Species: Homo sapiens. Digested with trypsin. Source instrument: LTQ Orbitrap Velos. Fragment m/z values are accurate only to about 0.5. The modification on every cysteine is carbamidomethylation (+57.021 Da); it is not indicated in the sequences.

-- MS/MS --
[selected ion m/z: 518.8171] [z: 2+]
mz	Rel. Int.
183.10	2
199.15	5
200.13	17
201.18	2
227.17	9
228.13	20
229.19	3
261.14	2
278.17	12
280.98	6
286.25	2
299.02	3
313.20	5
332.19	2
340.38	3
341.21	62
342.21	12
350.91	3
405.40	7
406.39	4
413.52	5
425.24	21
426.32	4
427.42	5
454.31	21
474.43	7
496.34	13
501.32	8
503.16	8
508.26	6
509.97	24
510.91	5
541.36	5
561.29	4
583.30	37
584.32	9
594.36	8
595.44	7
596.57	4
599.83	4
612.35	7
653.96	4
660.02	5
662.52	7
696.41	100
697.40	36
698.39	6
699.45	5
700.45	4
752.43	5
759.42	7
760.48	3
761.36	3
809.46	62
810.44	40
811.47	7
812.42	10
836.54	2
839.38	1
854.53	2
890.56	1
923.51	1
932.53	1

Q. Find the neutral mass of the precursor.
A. Using (m/z − 1.00728) × 2, the mass is 1035.620 Da.

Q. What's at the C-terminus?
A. R (arginine).

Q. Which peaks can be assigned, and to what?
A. a2 200.13; b2 228.13; y2-17 261.14; y2 278.17; a3 313.20; b3 341.21; y3 425.24; b4 454.31; y4 496.34; precursor-18^2 509.97; b5 541.36; y5 583.30; y5 iso1 584.32; b6-18 594.36; b6 612.35; y6 696.41; y6 iso1 697.40; b7 759.42; b7 iso1 760.48; y7 809.46; y7 iso1 810.44

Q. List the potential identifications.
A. NLILSAFPR[+6.0201] (prob. 99%)

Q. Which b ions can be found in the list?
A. b2, b3, b4, b5, b6 and b7.

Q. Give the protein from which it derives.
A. CCR4-NOT transcription complex subunit 1 (CNOT1, A5YKK6), residues 2130 to 2138.